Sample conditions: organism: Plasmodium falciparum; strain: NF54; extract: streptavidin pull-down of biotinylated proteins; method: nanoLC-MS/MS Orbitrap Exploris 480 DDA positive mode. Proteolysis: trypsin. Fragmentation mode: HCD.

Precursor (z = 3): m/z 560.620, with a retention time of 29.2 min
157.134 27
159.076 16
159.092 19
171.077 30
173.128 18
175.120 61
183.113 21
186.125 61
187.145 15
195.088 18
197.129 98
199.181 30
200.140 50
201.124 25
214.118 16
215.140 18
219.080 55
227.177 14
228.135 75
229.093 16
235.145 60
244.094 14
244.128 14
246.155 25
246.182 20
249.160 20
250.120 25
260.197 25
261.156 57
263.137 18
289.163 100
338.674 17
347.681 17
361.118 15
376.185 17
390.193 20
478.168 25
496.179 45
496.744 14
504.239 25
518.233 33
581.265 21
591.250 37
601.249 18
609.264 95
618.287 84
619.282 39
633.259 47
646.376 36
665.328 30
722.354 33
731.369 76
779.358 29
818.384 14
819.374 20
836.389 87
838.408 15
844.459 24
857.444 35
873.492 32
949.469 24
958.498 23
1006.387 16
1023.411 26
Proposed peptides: {"EDHNLINILNNENK": "99%"}
Intensity explained: 34% | Backbone bonds with an ion: 9 of 13
Peaks accounted for:
609.26 → b5
836.39 → b7
618.29 → y5
731.37 → y6
261.16 → y2
496.18 → b4
591.25 → b5-H2O
722.35 → b6
478.17 → b4-H2O
504.24 → y4
949.47 → b8
844.46 → y7
958.50 → y8
581.27 → a5
390.19 → y3
819.37 → b7-NH3
601.25 → y5-NH3
244.13 → y2-NH3
818.38 → b7-H2O